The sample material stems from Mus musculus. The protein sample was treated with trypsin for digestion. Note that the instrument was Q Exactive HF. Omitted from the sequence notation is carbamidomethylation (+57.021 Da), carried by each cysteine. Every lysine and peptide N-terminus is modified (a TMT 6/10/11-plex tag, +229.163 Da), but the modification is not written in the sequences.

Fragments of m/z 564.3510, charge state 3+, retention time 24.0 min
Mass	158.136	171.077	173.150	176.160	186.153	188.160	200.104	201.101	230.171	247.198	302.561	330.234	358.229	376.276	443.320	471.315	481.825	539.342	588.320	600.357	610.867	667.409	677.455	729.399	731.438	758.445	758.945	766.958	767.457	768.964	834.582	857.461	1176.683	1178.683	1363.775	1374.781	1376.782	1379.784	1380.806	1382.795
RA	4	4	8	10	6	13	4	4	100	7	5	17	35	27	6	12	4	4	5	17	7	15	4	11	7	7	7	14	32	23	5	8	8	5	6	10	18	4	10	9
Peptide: QIEEQTKK (near certain, 99%)
PTMs: only the fixed ones | Bond coverage: 6 of 7 | Source protein: Moesin (Msn, P26041) | Position in protein: 353-360 | Observed mass: 1690.031 Da
Annotated peaks:
230.171 → tag ion
358.229 → b(1)
376.276 → y(1)
600.357 → b(3)
330.234 → a(1)
667.409 → y(7)++
471.315 → b(2)
729.399 → b(4)
857.461 → b(5)
610.867 → y(6)++
443.320 → a(2)
834.582 → y(3)
481.825 → y(4)++